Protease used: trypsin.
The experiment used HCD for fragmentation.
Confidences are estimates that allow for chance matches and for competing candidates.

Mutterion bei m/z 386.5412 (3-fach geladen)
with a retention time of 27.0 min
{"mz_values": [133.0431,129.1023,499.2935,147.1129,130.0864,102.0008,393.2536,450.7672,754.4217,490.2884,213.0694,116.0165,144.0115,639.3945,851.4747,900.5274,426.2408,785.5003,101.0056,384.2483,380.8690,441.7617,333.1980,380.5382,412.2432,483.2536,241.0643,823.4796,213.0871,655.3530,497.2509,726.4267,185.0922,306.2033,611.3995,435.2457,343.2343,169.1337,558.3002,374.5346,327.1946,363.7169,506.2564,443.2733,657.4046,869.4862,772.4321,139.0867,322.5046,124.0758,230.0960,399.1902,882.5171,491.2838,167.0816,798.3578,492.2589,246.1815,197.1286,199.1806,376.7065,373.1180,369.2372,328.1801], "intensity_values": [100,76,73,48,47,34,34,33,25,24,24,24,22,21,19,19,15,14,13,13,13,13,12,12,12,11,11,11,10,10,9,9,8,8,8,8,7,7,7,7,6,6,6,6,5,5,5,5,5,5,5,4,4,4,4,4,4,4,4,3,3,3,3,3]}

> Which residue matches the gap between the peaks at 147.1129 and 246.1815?
Delta = 99.0686; match: valine (V) (residue mass 99.0684).

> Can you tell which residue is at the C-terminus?
K = lysine.

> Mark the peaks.
147.1129 = y(1) +K | 246.1815 = y(2) +V | 343.2343 = y(3) +P | 785.5003 = y(7) | 393.2536 = y(7)^2 | 900.5274 = y(8) +D | 450.7672 = y(8)^2 | 499.2935 = y(9)^2 +P | 333.1980 = y(9)^3 | 373.1180 = b(3) +C[+57.0215]PD | 506.2564 = b(9)^2 | 129.1023 = y(1)-H2O | 130.0864 = y(1)-NH3 | 384.2483 = y(7)-H2O^2 | 882.5171 = y(8)-H2O | 441.7617 = y(8)-H2O^2 | 490.2884 = y(9)-H2O^2 | 798.3578 = b(7)-NH3 | 399.1902 = b(7)-H2O^2 | 497.2509 = b(9)-H2O^2 | 133.0431 = a(1) | 230.0960 = a(2) | 380.5382 = parent-H2O^3 | 380.8690 = parent-NH3^3 | 169.1337 = PV-CO internal | 185.0922 = PD-CO internal | 197.1286 = PV internal | 213.0871 = PD internal | 443.2733 = GTRK internal | 655.3530 = PDGTRK internal

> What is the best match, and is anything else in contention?
C[+57.0215]PDGTRKPVK
How sure: confident, 99%